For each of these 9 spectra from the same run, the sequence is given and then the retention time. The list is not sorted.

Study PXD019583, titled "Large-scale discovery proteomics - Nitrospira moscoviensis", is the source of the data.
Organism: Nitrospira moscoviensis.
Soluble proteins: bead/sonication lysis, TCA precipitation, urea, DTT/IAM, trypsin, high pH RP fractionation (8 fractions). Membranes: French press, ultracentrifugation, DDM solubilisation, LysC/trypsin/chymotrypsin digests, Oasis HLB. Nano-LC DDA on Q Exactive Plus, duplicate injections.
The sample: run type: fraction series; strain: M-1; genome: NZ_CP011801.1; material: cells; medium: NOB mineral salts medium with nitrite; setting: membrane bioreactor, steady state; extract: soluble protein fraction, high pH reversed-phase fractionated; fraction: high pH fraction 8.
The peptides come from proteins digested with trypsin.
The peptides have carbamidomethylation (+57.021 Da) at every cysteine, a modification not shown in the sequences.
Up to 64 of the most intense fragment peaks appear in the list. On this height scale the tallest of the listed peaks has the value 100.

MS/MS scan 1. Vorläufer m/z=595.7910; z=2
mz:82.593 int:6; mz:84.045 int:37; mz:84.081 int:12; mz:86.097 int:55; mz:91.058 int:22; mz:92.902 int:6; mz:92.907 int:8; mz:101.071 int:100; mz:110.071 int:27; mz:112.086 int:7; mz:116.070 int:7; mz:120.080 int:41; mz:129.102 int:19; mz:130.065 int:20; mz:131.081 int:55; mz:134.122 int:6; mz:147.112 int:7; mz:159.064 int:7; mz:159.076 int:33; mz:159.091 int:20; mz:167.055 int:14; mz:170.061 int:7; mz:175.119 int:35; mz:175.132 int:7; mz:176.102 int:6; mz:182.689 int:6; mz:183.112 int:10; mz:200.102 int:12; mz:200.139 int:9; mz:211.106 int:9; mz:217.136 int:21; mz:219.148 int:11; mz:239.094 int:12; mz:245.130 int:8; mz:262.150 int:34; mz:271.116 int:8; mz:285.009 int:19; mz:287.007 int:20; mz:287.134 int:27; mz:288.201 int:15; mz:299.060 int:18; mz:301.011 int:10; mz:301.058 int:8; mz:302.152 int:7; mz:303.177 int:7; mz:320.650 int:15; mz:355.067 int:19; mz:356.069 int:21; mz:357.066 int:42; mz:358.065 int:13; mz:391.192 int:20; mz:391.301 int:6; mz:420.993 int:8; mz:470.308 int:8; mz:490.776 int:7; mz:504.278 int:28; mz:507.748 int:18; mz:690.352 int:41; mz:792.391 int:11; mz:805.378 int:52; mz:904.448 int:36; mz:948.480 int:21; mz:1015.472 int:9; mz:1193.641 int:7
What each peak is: 84.05 (Imm-E-H2O), 86.10 (Imm-L/I), 101.07 (Imm-Q), 112.09 (Imm-R-NH3), 131.08 (a2), 159.08 (b2), 159.09 (Imm-W), 175.12 (y1), 262.15 (y2), 287.13 (b3), 391.19 (y3), 504.28 (y4), 507.75 (y8-H2O^2), 690.35 (y5), 805.38 (y6), 904.45 (y7), 1015.47 (y8-NH3)
Ranked matches:
  SAQVDWLESR 99%
Recorded at 51.9 min

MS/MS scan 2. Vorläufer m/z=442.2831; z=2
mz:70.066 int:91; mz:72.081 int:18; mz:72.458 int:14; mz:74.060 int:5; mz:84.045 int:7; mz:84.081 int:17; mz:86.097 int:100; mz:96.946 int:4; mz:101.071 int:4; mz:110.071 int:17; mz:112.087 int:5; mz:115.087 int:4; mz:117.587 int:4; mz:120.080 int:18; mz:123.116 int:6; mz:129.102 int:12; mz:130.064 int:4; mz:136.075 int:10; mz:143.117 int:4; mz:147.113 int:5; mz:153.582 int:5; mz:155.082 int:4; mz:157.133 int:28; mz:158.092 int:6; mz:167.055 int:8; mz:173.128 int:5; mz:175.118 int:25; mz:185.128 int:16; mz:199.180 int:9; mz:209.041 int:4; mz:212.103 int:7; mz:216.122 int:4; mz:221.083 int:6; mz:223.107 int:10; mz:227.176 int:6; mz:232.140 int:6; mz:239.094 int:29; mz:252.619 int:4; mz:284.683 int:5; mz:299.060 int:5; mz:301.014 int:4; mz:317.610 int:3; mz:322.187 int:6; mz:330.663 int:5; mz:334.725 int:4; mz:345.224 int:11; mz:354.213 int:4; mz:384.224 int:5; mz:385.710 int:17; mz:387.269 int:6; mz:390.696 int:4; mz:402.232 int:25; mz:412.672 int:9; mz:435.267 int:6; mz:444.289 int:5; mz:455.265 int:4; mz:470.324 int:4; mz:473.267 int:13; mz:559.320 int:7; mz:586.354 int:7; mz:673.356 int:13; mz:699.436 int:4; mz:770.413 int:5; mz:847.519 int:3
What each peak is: 70.07 (Imm-P), 74.06 (Imm-T), 84.08 (Imm-K-NH3), 86.10 (Imm-L/I), 129.10 (y1-H2O), 147.11 (y1), 155.08 (internal PG), 157.13 (a2), 185.13 (b2), 199.18 (internal LI-CO), 227.18 (internal LI), 384.22 (y4-H2O), 402.23 (y4), 455.27 (y5-H2O), 473.27 (y5), 586.35 (y6), 699.44 (y7)
Ranked matches:
  ALIIAPGTK 99%
Recorded at 32.2 min

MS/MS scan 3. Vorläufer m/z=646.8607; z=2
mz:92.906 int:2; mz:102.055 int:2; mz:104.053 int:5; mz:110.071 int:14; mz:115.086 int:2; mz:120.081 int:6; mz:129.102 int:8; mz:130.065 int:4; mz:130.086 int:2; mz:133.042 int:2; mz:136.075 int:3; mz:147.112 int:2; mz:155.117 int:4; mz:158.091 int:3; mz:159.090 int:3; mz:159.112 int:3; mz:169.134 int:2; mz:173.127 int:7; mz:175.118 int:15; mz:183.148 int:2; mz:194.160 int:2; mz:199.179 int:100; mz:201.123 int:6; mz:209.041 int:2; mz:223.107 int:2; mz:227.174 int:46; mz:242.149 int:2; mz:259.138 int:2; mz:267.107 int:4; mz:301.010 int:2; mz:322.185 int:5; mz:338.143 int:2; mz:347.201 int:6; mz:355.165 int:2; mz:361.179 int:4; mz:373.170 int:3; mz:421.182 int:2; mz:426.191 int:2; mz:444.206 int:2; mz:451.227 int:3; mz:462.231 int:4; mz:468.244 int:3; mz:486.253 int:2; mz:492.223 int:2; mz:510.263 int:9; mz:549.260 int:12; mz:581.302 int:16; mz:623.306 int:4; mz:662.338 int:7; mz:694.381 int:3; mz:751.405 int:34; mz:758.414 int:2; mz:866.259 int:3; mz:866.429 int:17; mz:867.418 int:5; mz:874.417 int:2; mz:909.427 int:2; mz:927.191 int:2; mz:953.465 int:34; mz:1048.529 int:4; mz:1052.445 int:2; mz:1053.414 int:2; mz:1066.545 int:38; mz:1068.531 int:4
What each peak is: 136.08 (Imm-Y), 158.09 (y1-NH3), 173.13 (internal LS-CO), 175.12 (y1), 199.18 (a2), 201.12 (internal LS), 227.17 (b2), 242.15 (internal GLA), 259.14 (y2-NH3), 347.20 (y3), 373.17 (internal LSDG), 510.26 (y4), 581.30 (y5), 694.38 (y6), 751.41 (y7), 866.43 (y8), 953.47 (y9), 1048.53 (y10-H2O), 1066.55 (y10)
Ranked matches:
  LILSDGLAYATR 99%
Looks chimeric with: LAHEATPNPDDRELDMLLSTGER, 4+, precursor 645.81. Ions: 322.19 (b3), 361.18 (y3), 451.23 (b4), 462.23 (y4), 549.26 (y5), 623.31 (b6), 662.34 (y6)
Recorded at 67.6 min

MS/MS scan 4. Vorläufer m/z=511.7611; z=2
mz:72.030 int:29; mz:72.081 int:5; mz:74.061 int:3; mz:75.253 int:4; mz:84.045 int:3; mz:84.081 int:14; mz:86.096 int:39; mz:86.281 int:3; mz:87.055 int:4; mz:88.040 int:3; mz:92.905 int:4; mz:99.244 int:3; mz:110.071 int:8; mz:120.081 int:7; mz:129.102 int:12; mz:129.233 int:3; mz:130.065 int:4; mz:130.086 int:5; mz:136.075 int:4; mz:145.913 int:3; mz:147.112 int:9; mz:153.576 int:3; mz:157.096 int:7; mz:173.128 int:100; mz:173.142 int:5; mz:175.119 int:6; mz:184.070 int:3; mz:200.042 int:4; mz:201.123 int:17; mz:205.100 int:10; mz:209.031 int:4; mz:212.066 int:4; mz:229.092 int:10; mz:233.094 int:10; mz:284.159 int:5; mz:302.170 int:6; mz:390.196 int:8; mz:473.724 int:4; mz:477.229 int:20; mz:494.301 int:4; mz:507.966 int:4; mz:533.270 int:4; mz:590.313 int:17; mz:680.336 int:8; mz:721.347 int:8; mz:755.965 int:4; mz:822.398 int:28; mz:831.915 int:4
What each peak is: 74.06 (Imm-T), 84.05 (Imm-E-H2O), 84.08 (Imm-K-NH3), 86.10 (Imm-L/I), 129.10 (y1-H2O), 130.09 (y1-NH3), 147.11 (y1), 173.13 (a2), 201.12 (b2), 205.10 (internal TM-CO), 233.09 (internal TM), 284.16 (b3-H2O), 302.17 (b3), 390.20 (y4), 477.23 (y5), 590.31 (y6), 721.35 (y7), 822.40 (y8)
Ranked matches:
  SITMLSGGEK 99%
Recorded at 29.4 min

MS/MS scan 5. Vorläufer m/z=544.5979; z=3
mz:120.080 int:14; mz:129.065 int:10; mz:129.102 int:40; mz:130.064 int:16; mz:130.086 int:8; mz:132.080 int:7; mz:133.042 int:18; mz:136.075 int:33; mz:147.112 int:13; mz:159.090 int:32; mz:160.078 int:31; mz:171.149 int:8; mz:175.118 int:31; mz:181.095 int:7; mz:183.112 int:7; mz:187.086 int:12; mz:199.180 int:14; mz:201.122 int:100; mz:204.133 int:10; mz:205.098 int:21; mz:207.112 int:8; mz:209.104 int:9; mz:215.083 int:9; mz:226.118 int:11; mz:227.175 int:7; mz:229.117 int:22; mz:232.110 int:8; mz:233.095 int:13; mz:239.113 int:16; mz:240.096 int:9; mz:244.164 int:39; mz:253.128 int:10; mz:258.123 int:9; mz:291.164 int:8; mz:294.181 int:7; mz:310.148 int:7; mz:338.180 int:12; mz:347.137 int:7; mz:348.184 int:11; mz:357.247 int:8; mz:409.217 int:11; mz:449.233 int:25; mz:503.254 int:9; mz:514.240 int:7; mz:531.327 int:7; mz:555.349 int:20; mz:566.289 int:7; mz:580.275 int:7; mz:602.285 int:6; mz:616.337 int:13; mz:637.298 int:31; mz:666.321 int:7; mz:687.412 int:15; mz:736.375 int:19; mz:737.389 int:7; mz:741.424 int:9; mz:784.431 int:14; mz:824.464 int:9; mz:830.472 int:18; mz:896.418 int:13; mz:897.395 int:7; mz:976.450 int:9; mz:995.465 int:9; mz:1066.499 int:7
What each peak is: 129.10 (y1-H2O), 130.09 (y1-NH3), 133.04 (Imm-C(cam)), 147.11 (y1), 201.12 (a2), 204.13 (y2), 229.12 (b2), 291.16 (y3), 310.15 (y7-H2O^2), 338.18 (internal VTH), 348.18 (y4), 409.22 (internal VTHA), 449.23 (y5), 566.29 (b5), 580.28 (y6), 602.29 (y12^2), 637.30 (y7), 736.38 (y8), 896.42 (b8), 995.47 (y10), 1066.50 (y11)
Ranked matches:
  DLVTHAVCVGMTGSGK 99%
Looks chimeric with: MTNWPTLPK, 2+, precursor 544.28. Ions: 233.10 (b2), 244.16 (y2), 347.14 (b3), 357.25 (y3), 555.35 (y5), 741.42 (y6)
Recorded at 54.5 min

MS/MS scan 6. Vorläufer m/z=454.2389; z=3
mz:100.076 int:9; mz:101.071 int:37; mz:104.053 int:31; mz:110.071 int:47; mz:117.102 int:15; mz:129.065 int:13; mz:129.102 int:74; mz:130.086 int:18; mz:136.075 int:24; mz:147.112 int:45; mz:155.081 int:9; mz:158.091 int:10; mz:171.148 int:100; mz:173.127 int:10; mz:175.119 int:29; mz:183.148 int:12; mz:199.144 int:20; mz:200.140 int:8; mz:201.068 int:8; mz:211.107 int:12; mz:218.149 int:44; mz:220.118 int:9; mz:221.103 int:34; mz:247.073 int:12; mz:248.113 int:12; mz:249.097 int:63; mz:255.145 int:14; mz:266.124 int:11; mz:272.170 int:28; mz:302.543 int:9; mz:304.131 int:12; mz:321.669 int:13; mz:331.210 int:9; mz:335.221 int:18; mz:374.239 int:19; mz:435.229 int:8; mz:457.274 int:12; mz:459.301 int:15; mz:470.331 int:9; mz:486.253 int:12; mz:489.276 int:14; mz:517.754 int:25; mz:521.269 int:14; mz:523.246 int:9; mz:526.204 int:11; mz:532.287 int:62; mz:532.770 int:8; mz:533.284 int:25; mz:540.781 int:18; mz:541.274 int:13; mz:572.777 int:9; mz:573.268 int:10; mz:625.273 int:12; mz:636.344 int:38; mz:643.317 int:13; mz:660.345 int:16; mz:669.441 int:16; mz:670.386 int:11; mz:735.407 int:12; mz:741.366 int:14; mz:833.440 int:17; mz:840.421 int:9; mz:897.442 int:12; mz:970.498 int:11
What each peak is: 101.07 (Imm-Q), 104.05 (Imm-M), 110.07 (Imm-H), 129.10 (y1-H2O), 130.09 (y1-NH3), 136.08 (Imm-Y), 147.11 (y1), 171.15 (a2), 199.14 (b2), 200.14 (y2-H2O), 218.15 (y2), 304.13 (internal VM(ox)G), 374.24 (y4), 457.27 (y5-CH4SO), 517.75 (y9^2), 521.27 (y5), 573.27 (y10-NH3^2), 670.39 (y7-CH4SO), 741.37 (b6), 840.42 (b7), 897.44 (y8)
Ranked matches:
  VVQHYNVM(ox)GVAK 99%
Recorded at 21.2 min

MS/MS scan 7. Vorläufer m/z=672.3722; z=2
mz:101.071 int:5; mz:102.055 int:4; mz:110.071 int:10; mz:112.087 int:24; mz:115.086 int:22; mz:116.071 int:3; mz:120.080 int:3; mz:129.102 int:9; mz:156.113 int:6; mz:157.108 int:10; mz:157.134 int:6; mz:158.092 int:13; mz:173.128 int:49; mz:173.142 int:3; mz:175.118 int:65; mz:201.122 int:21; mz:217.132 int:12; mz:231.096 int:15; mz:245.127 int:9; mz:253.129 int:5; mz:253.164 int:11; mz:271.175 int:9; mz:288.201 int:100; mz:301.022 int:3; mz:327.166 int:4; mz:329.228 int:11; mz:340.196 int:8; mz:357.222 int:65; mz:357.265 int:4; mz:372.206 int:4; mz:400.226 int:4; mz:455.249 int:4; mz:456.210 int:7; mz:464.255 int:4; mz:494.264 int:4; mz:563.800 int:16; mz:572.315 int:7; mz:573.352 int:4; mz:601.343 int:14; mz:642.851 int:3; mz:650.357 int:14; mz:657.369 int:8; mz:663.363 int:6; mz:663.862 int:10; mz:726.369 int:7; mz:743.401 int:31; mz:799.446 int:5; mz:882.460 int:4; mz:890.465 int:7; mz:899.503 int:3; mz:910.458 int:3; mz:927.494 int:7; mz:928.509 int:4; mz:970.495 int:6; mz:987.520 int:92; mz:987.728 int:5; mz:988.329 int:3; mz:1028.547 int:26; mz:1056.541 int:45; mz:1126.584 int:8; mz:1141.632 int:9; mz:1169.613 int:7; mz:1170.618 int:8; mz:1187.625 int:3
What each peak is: 101.07 (Imm-Q), 102.06 (Imm-E), 112.09 (Imm-R-NH3), 120.08 (Imm-F), 157.11 (y1-H2O), 158.09 (y1-NH3), 173.13 (a2), 175.12 (y1), 201.12 (b2), 217.13 (internal PF-CO), 245.13 (internal PF), 271.18 (y2-NH3), 288.20 (y2), 327.17 (internal PTQ), 329.23 (a3), 340.20 (b3-NH3), 357.22 (b3), 372.21 (y6^2), 400.23 (b7^2), 455.25 (b8-H2O^2), 456.21 (internal PTQE), 464.26 (b8^2), 494.26 (y8^2), 563.80 (y9-NH3^2), 572.32 (y9^2), 573.35 (a5), 601.34 (b5), 663.36 (p-H2O^2), 663.86 (p-NH3^2), 726.37 (y6-NH3), 743.40 (y6), 799.45 (b7), 890.47 (y7), 899.50 (a8), 927.49 (b8), 970.50 (y8-NH3), 987.52 (y8), 1028.55 (a9), 1056.54 (b9), 1126.58 (y9-NH3)
Ranked matches:
  SLRPFPTQELR 99%
Recorded at 41.4 min

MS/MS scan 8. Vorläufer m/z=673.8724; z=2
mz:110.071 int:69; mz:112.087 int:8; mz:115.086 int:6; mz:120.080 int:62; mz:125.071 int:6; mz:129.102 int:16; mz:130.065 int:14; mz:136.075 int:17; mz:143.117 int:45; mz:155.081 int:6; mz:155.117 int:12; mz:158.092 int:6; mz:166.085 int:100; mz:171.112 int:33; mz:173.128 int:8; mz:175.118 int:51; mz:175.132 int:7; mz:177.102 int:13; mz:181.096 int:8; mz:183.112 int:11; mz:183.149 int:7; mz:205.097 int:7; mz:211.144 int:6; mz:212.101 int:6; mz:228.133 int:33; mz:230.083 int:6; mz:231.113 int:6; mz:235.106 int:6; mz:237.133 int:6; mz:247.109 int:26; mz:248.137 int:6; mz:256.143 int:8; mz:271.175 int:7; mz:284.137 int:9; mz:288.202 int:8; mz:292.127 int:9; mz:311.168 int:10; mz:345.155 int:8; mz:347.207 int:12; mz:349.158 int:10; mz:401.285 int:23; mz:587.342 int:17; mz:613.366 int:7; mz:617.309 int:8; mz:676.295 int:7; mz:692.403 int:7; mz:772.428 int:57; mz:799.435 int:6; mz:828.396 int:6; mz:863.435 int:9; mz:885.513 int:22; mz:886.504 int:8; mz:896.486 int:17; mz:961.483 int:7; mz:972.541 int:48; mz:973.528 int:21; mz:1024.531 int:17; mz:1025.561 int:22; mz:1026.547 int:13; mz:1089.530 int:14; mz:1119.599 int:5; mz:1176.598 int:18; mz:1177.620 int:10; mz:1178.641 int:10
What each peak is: 112.09 (Imm-R-NH3), 120.08 (Imm-F), 143.12 (a2), 158.09 (y1-NH3), 171.11 (b2), 175.12 (y1), 228.13 (b3), 271.18 (y2-NH3), 288.20 (y2), 292.13 (internal GFS), 401.29 (y3), 772.43 (y7), 885.51 (y8), 972.54 (y9)
Ranked matches:
  VAGFSLGQADILR 99%
Recorded at 74.0 min

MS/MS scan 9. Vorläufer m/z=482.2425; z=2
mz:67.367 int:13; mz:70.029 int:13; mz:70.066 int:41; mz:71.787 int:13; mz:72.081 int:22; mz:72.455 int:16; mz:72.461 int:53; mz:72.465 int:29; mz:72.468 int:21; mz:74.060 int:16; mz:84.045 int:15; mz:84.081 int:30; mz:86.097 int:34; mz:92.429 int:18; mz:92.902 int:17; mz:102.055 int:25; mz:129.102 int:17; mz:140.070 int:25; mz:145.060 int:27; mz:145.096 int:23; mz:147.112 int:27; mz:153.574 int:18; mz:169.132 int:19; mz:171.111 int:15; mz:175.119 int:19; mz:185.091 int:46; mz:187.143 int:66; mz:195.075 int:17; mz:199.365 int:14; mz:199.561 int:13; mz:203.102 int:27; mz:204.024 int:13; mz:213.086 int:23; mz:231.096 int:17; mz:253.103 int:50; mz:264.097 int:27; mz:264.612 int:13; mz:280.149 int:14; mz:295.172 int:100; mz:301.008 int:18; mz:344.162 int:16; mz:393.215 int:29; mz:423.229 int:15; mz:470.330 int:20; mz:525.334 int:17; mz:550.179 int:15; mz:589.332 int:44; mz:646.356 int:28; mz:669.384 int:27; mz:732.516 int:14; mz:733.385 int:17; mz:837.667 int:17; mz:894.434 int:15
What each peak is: 70.07 (Imm-P), 72.08 (Imm-V), 74.06 (Imm-T), 84.05 (Imm-E-H2O), 84.08 (Imm-K-NH3), 102.06 (a1), 129.10 (y1-H2O), 147.11 (y1), 203.10 (a2), 213.09 (b2-H2O), 231.10 (b2), 295.17 (y5^2), 344.16 (internal PVM(ox)), 393.22 (y3), 525.33 (y5-CH4SO), 589.33 (y5), 646.36 (y6), 733.39 (y7)
Ranked matches:
  ETSGPVM(ox)VK 99%
Recorded at 11.8 min